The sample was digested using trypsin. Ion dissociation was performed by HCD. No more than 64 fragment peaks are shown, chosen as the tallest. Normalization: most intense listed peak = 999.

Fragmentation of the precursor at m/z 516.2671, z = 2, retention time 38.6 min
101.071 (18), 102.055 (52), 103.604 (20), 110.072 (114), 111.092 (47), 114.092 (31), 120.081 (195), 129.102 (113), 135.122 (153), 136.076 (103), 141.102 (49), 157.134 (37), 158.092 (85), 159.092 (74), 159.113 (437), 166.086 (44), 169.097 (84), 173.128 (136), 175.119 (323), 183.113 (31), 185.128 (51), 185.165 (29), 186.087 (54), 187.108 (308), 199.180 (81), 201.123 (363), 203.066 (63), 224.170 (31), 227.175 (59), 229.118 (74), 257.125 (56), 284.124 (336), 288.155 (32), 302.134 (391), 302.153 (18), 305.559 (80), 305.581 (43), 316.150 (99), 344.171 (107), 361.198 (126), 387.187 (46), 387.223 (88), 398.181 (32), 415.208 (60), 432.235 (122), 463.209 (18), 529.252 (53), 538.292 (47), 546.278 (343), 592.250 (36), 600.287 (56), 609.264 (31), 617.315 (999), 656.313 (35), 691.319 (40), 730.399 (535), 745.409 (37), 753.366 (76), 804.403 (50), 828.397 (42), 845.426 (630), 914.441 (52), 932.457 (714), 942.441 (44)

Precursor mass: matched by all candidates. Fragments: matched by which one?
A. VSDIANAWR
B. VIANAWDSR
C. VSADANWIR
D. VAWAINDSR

VSDIANAWR (A). b and y ions with a match: 10 for A, 2 for B, 4 for C and 2 for D.

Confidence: confident
Peaks accounted for: y1 175.119, y2 361.198, y3 432.235, y4 546.278, y5 617.315, y6 730.399, y7 845.426, y8 932.457, b2 187.108, b3 302.134, y1-17 158.092, y2-17 344.171, y3-17 415.208, y4-17 529.252, y5-17 600.287, y7-17 828.397, y8-18 914.441, b2-18 169.097, b3-18 284.124, a2 159.113, int. IA-28 157.134, int. IA 185.128, int. AN 186.087, int. DI-28 201.123, int. SD 203.066, int. DI 229.118, int. ANA 257.125, int. SDI 316.150, int. SDIA 387.187, Imm-W 159.092